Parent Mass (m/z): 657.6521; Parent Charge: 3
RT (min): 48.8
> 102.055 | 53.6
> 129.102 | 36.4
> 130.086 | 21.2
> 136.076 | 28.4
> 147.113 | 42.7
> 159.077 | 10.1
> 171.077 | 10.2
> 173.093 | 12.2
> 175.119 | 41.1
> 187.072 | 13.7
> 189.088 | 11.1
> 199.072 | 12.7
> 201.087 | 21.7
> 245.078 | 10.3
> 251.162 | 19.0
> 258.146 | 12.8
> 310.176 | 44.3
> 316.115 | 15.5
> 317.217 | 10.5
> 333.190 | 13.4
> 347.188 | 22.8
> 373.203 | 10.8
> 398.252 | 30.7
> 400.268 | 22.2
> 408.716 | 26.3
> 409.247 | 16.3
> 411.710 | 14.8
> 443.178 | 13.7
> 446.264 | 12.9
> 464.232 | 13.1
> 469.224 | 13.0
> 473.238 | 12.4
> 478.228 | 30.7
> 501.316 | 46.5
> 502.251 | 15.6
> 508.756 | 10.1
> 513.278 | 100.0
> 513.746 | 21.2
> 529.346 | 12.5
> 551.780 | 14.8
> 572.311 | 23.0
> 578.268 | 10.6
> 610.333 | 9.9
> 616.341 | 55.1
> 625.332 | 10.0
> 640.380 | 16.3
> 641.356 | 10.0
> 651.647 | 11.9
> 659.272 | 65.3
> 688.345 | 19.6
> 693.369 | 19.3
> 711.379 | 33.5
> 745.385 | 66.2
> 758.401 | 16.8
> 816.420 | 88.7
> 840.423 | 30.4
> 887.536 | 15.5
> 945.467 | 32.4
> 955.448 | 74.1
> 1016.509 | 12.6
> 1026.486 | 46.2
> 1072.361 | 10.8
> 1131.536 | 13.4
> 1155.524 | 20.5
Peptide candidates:
* RIQDPTEDAEAEDTPRK (confidence 99%)
Modifications: none; Formula: C80H131N25O33; Intensity explained: 72%; Protein: Histone-lysine N-methyltransferase NSD2 (NSD2, O96028); Position in protein: 531-547; Organism: Homo sapiens; Precursor neutral mass: 1969.934 Da; Order not fixed by the main ion series: R1-Q3, P15-R16
Peak labels: 147.113 y1; 400.268 y3; 501.316 y4; 251.162 y4++; 616.341 y5; 745.385 y6; 816.420 y7; 408.716 y7++; 945.467 y8; 473.238 y8++; 1016.509 y9; 508.756 y9++; 1131.536 y10; 398.252 b3; 513.278 b4; 610.333 b5; 711.379 b6; 840.423 b7; 955.448 b8; 478.228 b8++; 1026.486 b9; 513.746 b9++; 1155.524 b10; 578.268 b10++; 129.102 y1-H2O; 130.086 y1-NH3; 464.232 y8-H2O++; 693.369 b6-H2O; 347.188 b6-H2O++; 411.710 b7-H2O++; 469.224 b8-H2O++; 651.647 parent-H2O+++; 159.077 int DA-CO; 173.093 int AE-CO; 187.072 int DA; 201.087 int AE; 245.078 int ED; 316.115 int EDA; 443.178 int DPTE; 102.055 E immonium

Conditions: The sample comes from Homo sapiens. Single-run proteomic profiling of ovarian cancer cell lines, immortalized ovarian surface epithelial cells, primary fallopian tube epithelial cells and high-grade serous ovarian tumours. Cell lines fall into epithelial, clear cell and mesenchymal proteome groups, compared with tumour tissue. Experimental condition: material: cell line; strain: A2780. Proteins were subjected to digestion with trypsin. Method used for fragmentation: HCD.